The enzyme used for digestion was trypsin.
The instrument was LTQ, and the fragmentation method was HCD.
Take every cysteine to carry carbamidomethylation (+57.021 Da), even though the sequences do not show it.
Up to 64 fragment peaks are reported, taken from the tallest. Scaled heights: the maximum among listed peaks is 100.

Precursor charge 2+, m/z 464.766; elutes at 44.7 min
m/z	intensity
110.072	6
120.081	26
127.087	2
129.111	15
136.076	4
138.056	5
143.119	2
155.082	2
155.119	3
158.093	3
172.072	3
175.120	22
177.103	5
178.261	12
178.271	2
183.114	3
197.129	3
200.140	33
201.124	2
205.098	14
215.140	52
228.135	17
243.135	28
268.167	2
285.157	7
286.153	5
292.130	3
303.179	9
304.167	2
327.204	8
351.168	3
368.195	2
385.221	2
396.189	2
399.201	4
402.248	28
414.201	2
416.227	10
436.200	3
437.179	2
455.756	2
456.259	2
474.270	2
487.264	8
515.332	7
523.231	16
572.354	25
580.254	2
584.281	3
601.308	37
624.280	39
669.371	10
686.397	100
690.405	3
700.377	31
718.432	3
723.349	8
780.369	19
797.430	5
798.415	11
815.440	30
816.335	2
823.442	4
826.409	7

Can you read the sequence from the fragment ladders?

The precursor at m/z 464.766, charge 2+, has a neutral mass of 927.517 Da.

y ions read from the C-terminal end; the starting point is water plus a proton (19.018):
y1 175.120: +156.102 = R
y2 303.179: +128.059 = Q
y3 402.248: +99.069 = V
y4 515.332: +113.084 = L/I
y5 572.354: +57.022 = G
y6 686.397: +114.043 = N
y7 815.440: +129.043 = E
Gap from the last y ion to MH+: 113.08 = L/I

We read the b series from the N-terminus, starting from a proton (1.007):
b2 243.135: +242.128 = a gap, perhaps E + L/I, or K + N
b4 414.201: +171.066 = a gap, perhaps G + N

LENGIVQR matches; calculated mass 927.514 Da. The mass differences alone cannot distinguish L from I.

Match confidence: secure, 99%
Assigned peaks: 158.093 (y1-NH3+); 172.072 (internal NG); 175.120 (y1+); 200.140 (internal VQ-CO); 215.140 (a2+); 228.135 (internal VQ); 243.135 (b2+); 285.157 (internal NGI); 286.153 (y2-NH3+); 303.179 (y2+); 385.221 (y3-NH3+); 396.189 (b4-H2O+); 402.248 (y3+); 414.201 (b4+); 455.756 (precursor-H2O++); 456.259 (precursor-H2O++ M+1); 515.332 (y4+); 572.354 (y5+); 669.371 (y6-NH3+); 686.397 (y6+); 797.430 (y7-H2O+); 798.415 (y7-NH3+); 815.440 (y7+)
Likely also present: FGVTSTCR/2 at m/z 464.22, with 205.098 (b2+); 304.167 (b3+); 436.200 (y3+); 523.231 (y4+); 624.280 (y5+); 723.349 (y6+); 780.369 (y7+)